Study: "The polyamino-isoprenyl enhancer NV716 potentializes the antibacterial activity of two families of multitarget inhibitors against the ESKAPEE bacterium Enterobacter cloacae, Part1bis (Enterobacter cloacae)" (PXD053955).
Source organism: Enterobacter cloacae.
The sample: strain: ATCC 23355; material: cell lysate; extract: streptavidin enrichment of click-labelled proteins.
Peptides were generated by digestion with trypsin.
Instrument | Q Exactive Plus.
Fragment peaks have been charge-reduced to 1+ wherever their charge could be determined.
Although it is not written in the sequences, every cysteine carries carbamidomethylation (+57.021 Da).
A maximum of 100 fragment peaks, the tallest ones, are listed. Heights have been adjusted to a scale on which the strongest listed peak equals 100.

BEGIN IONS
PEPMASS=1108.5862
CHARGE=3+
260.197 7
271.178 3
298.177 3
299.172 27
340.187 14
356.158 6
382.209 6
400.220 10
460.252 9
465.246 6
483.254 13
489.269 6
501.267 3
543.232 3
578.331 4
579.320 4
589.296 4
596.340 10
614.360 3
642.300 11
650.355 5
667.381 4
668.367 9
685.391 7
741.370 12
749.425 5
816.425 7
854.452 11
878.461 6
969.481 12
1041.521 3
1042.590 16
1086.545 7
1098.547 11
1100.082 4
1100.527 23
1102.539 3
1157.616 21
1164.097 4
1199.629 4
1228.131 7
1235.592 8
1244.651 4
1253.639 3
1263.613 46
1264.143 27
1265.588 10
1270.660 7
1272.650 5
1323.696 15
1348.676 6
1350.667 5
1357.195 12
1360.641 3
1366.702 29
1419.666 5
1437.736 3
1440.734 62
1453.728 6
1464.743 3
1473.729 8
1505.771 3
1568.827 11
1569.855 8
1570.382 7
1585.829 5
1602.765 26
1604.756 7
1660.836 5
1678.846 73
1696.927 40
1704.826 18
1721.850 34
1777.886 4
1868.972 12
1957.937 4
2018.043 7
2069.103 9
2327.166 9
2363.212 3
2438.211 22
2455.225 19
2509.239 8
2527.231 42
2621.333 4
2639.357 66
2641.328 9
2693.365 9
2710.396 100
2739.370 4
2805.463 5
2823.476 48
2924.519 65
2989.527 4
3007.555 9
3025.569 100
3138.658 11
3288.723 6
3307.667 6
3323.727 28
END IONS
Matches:
#1 NALTTLALAQEESLGDKKPADDLLNLEGLDR (confidence 99%)
Theoretical neutral mass: 3322.7256 Da | Precursor mass error: +3.4 ppm | Observed mass: 3322.737 Da | Order not shown by the fragments: N1-A2, L8-A9, S13-L14, G15-D16, P19-A20, N25-L26, G28-R31
Interpreted peaks: y28 3025.569, y25 2710.396, y24 2639.357, y27 2924.519, y13 1440.734, y26 2823.476, y15 1696.927, parent 3323.727, b3 299.172, y22-NH3 2438.211, y10 1157.616, y22 2455.225, y9 1042.590, b5-H2O 483.254, y17 1868.972, y29 3138.658, y14 1568.827, b6-H2O 596.340, b4 400.220, y25-NH3 2693.365, y21 2327.166, b7-NH3 668.367, y28-H2O 3007.555, y4 460.252, y19 2069.103, y23-NH3 2509.239, b7 685.391, y22 2+ 1228.131, y7 816.425, b4-H2O 382.209, b17 2+ 878.461, y11 1272.650, y26-H2O 2805.463, y21 2+ 1164.097, b7-H2O 667.381, y10 2+ 579.320, y24-H2O 2621.333, y5 589.296, b5 501.267, a3 271.178, b6 614.360